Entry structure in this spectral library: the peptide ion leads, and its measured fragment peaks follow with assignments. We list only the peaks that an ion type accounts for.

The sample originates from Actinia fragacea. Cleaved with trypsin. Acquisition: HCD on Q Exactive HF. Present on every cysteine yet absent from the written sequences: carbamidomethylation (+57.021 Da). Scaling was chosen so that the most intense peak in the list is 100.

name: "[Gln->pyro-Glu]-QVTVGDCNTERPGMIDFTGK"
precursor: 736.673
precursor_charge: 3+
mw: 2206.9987
masses: [101.071,120.080,129.102,130.086,133.042,147.112,173.128,183.112,186.123,201.122,204.133,211.107,229.117,272.122,284.159,294.143,305.180,312.154,373.170,383.227,393.211,411.221,452.248,561.288,567.271,676.334,680.355,724.843,733.356,733.856,804.856,813.368,862.372,870.881,890.388,890.886,899.393,948.924,965.470,1121.567]
heights: [3,9,12,3,3,9,26,6,5,7,19,5,3,2,3,15,13,30,3,10,11,4,16,4,4,4,3,3,5,6,3,21,3,12,8,12,100,8,11,3]
label: ["Q immonium","F immonium","y1-H2O","y1-NH3","C(cam) immonium","y1","internal VT-CO","a2","y2-H2O","internal VT","y2","b2","internal ID","internal VGD","a3","b3-H2O","y3","b3","internal TVGD","a4","b4-H2O","b4","y4","y10^2+","y5","y12^2+","y6","y13-NH3^2+","y13^2+","y13^2+ 13C","y14-NH3^2+","y14^2+","y15-NH3^2+","y15^2+","y16-H2O^2+","y16-NH3^2+","y16^2+","y17^2+","y9","y10"]
Estimated confidence: firm

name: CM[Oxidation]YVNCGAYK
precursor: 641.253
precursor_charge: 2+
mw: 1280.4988
masses: [104.052,129.102,130.086,133.042,136.075,147.112,244.074,308.072,310.175,471.133,712.301,811.368,974.432]
heights: [14,100,23,22,34,69,15,24,11,11,19,19,37]
label: ["M immonium","y1-H2O","y1-NH3","a1","Y immonium","y1","b2-CH4SO","b2","y2","b3","y6","y7","y8"]
Estimated confidence: firm

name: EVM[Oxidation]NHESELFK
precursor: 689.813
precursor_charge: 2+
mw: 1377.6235
masses: [102.055,110.071,120.080,129.102,130.086,147.112,201.122,229.117,294.180,407.263,543.761,575.759,623.336,657.815,680.809,752.376,889.439,954.356,972.369,1067.435,1085.448,1086.511]
heights: [15,19,42,100,34,79,34,12,39,11,13,20,11,35,41,19,18,14,22,11,14,10]
label: ["a1","H immonium","F immonium","y1-H2O","y1-NH3","y1","a2","b2","y2","y3","y9-CH4SO^2+","y9^2+","y5","precursor-CH4SO^2+","precursor-H2O^2+","y6","y7","b8-H2O","b8","b9-H2O","b9","y9-CH4SO"]
Estimated confidence: good

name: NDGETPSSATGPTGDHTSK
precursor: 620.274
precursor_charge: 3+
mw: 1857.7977
masses: [110.072,129.103,130.087,147.113,155.082,175.071,185.092,187.071,199.108,202.083,213.051,230.077,231.099,234.145,287.099,302.098,335.192,421.705,454.241,472.252,644.296,662.805,671.814,722.336,745.347,842.396,899.421,1000.467,1071.505,1072.508,1158.533,1245.568,1246.570,1342.611]
heights: [10,100,10,26,7,8,14,12,7,27,10,45,10,11,8,12,8,14,8,15,17,9,40,10,13,23,41,26,9,9,12,9,10,10]
label: ["H immonium","y1-H2O","y1-NH3","y1","internal GP","internal SS","internal PS","internal GE","internal TP","a2","b2-NH3","b2","internal ET","y2","b3","internal DGE","y3","y8^2+","y4-H2O","y4","y6","y14-H2O^2+","y14^2+","y15^2+","y7","y8","y9","y10","y11","y11 13C","y12","y13","y13 13C","y14"]
Estimated confidence: firm

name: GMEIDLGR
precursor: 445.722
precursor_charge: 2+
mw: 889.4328
masses: [102.055,158.092,161.073,175.118,189.068,232.139,318.110,345.222,460.248,573.331,684.365,702.373]
heights: [28,13,100,77,62,27,14,83,86,74,19,100]
label: ["E immonium","y1-NH3","a2","y1","b2","y2","b3","y3","y4","y5","y6-H2O","y6"]
Estimated confidence: firm